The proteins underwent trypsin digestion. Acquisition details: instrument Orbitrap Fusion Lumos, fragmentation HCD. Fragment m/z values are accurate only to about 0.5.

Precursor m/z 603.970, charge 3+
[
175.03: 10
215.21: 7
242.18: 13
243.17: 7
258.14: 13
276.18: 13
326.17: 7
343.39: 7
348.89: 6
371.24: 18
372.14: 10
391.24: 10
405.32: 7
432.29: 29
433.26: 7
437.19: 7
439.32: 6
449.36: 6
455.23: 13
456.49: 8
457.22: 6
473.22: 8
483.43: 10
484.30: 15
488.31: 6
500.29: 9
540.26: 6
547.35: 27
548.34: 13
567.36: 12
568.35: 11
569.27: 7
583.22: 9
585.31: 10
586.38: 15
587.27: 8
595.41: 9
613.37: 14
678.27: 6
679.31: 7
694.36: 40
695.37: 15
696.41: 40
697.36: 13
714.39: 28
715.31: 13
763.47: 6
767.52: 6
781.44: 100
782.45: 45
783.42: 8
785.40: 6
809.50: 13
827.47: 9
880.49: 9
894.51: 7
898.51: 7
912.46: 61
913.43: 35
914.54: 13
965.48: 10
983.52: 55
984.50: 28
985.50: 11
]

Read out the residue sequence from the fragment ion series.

Precursor (3+) at m/z 603.970: neutral mass 1808.888 Da.

Beginning at water plus a proton (19.018), read the y ions from the C-terminus:
y2 276.18: +257.16 = a mass that would fit A + W, or E + K/Q, or R + T
y(n) 432.29: +156.11 = a mass that would fit R, or G + V
y(n) 547.35: +115.06 = D
y(n) 694.36: +147.01 = F
y(n) 781.44: +87.08 = S
y(n) 912.46: +131.02 = M
y(n) 983.52: +71.06 = A
Last y ion to MH+: 826.38 = residues left unassigned

b ladder, starting at 1.007 for a proton, read from the N-terminus:
b2 242.18: +241.17 = a mass that would fit K/Q + L/I
b3 371.24: +129.06 = E
b4 484.30: +113.06 = L/I
b5 613.37: +129.07 = E
b6 714.39: +101.02 = T
b7 827.47: +113.08 = L/I
b8 898.51: +71.04 = A

Putting the steps together: <241.17>ELETLAMSFD<156.11><257.16>. This is not a full sequence. I and L are not distinguished.

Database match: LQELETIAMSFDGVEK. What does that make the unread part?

LQ accounts for the 241.17 gap (calc. 241.143).
GV accounts for the 156.11 gap (calc. 156.090).
EK accounts for the 257.16 gap (calc. 257.138).
Calculated mass 1808.887 Da; observed 1808.888 Da.

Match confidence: 0.99
Fragment matches: 242.18 [b2+] | 258.14 [y2-H2O+] | 276.18 [y2+] | 343.39 [a3+] | 371.24 [b3+] | 391.24 [y7++] | 432.29 [y4+] | 433.26 [y4+ 13C] | 483.43 [y9-H2O++] | 484.30 [b4+] | 547.35 [y5+] | 548.34 [y5+ 13C] | 595.41 [b5-H2O+] | 613.37 [b5+] | 694.36 [y6+] | 695.37 [y6+ 13C] | 696.41 [b6-H2O+] | 714.39 [b6+] | 715.31 [b6+ 13C] | 763.47 [y7-H2O+] | 781.44 [y7+] | 782.45 [y7+ 13C] | 809.50 [b7-H2O+] | 827.47 [b7+] | 880.49 [b8-H2O+] | 894.51 [y8-H2O+] | 898.51 [b8+] | 912.46 [y8+] | 913.43 [y8+ 13C] | 965.48 [y9-H2O+] | 983.52 [y9+] | 984.50 [y9+ 13C]